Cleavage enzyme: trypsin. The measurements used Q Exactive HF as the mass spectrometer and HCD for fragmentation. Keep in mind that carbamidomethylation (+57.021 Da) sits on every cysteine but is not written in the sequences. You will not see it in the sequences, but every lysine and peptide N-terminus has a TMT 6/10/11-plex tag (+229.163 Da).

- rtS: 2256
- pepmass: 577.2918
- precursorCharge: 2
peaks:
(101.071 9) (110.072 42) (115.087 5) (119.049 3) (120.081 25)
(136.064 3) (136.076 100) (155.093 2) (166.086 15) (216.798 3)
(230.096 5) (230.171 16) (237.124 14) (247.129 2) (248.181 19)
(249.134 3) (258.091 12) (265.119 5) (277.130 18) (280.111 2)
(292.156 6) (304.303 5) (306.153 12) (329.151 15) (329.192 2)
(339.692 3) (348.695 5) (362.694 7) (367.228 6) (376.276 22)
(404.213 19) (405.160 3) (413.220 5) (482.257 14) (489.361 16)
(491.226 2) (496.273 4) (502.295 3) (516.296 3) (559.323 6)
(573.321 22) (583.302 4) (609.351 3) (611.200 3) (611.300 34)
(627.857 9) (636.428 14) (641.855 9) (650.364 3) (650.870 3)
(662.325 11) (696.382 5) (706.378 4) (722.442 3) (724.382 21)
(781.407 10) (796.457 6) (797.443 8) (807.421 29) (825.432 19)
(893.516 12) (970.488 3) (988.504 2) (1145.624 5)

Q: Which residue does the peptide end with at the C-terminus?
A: The residue is phenylalanine (F).

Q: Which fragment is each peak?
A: 166.086 (y1) | 329.151 (y2) | 367.228 (b1) | 482.257 (b2) | 611.300 (b3) | 724.382 (b4) | 362.694 (b4(2+)) | 825.432 (b5) | 413.220 (b5(2+)) | 988.504 (b6) | 706.378 (b4-H2O) | 807.421 (b5-H2O) | 404.213 (b5-H2O(2+)) | 970.488 (b6-H2O) | 583.302 (a3) | 237.124 (int(TY-CO)) | 265.119 (int(TY)) | 110.072 (H immonium) | 120.081 (F immonium) | 136.076 (Y immonium) | 230.171 (intact tag)

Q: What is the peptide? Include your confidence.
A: HDELTYF, 99%

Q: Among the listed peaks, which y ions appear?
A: y1 and y2.

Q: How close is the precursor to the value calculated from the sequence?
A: m/z calculated: 577.2900. Resulting error: +3.1 ppm.

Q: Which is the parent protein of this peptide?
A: Cystatin-B (Cstb, P01041), residues 92 to 98.

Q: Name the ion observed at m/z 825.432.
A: m/z 825.432 = b5; the first 5 residues (HDELT), charge 1+.